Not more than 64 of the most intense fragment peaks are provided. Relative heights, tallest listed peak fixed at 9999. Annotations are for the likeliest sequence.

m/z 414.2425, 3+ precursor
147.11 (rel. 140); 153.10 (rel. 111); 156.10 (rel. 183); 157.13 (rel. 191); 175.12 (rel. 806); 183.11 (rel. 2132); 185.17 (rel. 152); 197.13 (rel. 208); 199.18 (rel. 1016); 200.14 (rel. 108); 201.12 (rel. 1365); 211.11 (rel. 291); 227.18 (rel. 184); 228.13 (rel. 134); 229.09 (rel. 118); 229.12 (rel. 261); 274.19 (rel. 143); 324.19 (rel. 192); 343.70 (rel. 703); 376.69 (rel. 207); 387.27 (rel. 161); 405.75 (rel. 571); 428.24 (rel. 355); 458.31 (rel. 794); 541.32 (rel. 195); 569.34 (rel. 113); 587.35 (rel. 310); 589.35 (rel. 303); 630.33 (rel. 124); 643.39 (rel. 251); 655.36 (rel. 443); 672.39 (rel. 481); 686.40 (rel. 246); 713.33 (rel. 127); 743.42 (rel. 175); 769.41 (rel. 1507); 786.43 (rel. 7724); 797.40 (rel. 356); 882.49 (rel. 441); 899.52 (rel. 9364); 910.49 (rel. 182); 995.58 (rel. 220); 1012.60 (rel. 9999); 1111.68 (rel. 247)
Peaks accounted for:
1012.60	y8
899.52	y7
786.43	y6
769.41	y6-NH3
201.12	a2
199.18	LI-CO internal
175.12	y1
672.39	y5
655.36	y5-NH3
882.49	y7-NH3
428.24	y3-NH3
211.11	b2-H2O
229.12	b2
1111.68	y9
995.58	y8-NH3
541.32	y4-NH3
324.19	b3-H2O
227.18	LI internal
228.13	IN internal
229.09	NN internal
200.14	IN-CO internal
Proposed peptide: EVLINNINRR
Conf.: very strong, 99%
PTMs: none | Elemental formula: C52H93N19O16 | Monoisotopic mass: 1239.7048 Da | Precursor mass error: +0.7 ppm | Share of listed intensity explained: 82% | Bond coverage: 6 of 9 | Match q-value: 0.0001 | Protein's organism: Mus musculus | Residues whose order the peaks leave open: N6-R9

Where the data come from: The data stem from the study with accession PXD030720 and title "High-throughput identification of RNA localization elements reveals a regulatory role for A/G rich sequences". The biological material was derived from Mus musculus. Recorded for this sample: material: RNA pull-down eluate from differentiated neuronal cell lysate; extract: desthiobiotinylated RNA affinity purification. Cleavage enzyme: trypsin. Run on Q Exactive HF. Processing: isotope clusters collapsed and converted to charge 1; other peaks left as measured.